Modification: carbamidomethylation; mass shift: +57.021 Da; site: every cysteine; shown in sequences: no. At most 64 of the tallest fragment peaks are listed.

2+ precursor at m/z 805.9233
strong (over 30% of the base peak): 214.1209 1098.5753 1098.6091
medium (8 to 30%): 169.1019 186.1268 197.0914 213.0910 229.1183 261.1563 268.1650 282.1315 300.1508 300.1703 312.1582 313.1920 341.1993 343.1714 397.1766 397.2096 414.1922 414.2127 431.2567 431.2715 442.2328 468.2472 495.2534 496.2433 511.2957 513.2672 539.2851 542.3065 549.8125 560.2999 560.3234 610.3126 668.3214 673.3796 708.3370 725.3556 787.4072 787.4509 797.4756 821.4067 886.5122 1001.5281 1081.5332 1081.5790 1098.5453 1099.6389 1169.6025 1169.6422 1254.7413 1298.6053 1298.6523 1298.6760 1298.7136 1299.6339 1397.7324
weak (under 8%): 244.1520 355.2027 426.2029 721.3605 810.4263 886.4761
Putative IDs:
- VNVEAPDVNLEGLGGK - very high, 99%
Modified residues: none
Elemental formula: C69H115N19O25
Mass error: +0.6 ppm
Matched intensity: 50%
Bonds covered: 10 of 15
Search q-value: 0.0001
From protein: Neuroblast differentiation-associated protein AHNAK (AHNAK, Q09666)
Position in protein: 664-679
Organism: Homo sapiens
Residues whose order the peaks leave open: V1-N2, V8-N9, G12-L13, G14-K16
What each peak is:
214.1209: b2
1098.5753: y11
313.1920: b3
1169.6025: y12
886.5122: y9
1397.7324: y14
442.2328: b4
197.0914: b2-17
560.2999: y6
431.2567: y5
229.1183: internal VE
261.1563: y3
1298.6523: y13
539.2851: internal PDVNL
397.2096: internal VEAP
1001.5281: y10
1081.5332: y11-17
513.2672: b5
725.3556: b7
496.2433: b5-17
312.1582: internal PDV
673.3796: y7
610.3126: b6
495.2534: b5-18
186.1268: a2
668.3214: internal PDVNLE

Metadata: The sample comes from Homo sapiens. Protein digestion was performed with trypsin. The instrument used was TripleTOF 5600.